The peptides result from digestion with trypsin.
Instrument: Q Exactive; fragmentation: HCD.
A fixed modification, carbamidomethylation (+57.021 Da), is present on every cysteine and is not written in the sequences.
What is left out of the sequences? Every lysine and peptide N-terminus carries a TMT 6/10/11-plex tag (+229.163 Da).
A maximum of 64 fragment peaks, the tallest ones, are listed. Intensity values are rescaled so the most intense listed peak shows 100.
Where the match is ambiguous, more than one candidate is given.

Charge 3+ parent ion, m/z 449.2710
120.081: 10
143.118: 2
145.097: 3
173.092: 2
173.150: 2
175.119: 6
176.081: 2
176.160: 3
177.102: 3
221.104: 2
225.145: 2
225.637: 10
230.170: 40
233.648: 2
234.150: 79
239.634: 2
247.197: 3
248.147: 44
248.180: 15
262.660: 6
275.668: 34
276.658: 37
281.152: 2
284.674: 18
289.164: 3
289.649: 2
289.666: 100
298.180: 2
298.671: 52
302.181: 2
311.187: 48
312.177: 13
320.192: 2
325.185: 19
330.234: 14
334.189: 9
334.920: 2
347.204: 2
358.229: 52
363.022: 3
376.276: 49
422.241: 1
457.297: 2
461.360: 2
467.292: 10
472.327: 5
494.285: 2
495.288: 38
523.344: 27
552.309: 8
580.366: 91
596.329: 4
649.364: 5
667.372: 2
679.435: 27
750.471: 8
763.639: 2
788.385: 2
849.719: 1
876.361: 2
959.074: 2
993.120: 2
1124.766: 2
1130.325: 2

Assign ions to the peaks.
376.28 = y1 +K | 523.34 = y2 +F | 580.37 = y3 +G | 679.44 = y4 +V | 750.47 = y5 +A | 358.23 = b1 +Q | 495.29 = b2 +H | 248.15 = b2 2+ | 596.33 = b3 +T | 298.67 = b3 2+ | 667.37 = b4 +A | 334.19 = b4 2+ | 239.63 = b2-NH3 2+ | 289.67 = b3-H2O 2+ | 649.36 = b4-H2O | 325.19 = b4-H2O 2+ | 330.23 = a1 | 467.29 = a2 | 145.10 = internal TA-CO | 173.09 = internal TA | 120.08 = imm(F) | 230.17 = tag ion

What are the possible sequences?
QHTAVGFK
Match confidence: 99%

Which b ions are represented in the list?
b1, b2, b3 and b4.